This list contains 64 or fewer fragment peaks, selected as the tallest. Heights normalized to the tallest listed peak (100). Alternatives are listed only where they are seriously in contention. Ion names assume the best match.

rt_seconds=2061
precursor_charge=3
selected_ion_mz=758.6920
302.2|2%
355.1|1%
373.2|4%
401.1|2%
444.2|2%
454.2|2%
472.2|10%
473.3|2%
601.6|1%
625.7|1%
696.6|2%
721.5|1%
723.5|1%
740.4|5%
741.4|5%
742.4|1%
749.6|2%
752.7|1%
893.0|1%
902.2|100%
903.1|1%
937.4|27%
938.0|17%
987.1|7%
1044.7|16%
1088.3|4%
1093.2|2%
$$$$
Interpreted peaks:
ion	m/z
a4	373.2
b4	401.1
b5	472.2
b5 isotope	473.3
y20³⁺	696.6
y17²⁺	902.2
y18²⁺	937.4
y19²⁺	987.1
y20²⁺	1044.7
y21²⁺	1088.3
Sequence: VSDVAPYTDGSTPSGSSAYEKR
How sure: 90%
PTMs: none | Calculated mass: 2273.0448 Da | Precursor mass error: +4.1 ppm | From protein: Pyruvate:ferredoxin oxidoreductase (SAMN02745229_01393, A0A1M5XY24) | Neutral mass: 2273.054 Da | Residues the ladder does not order: P6-R22

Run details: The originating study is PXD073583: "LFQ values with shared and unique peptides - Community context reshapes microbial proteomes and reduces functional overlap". Recorded for this sample: medium: YCFA medium. The proteins had been digested by trypsin. Ions fragmented via CID. Fragment masses are of low resolution, good to about 0.5 m/z.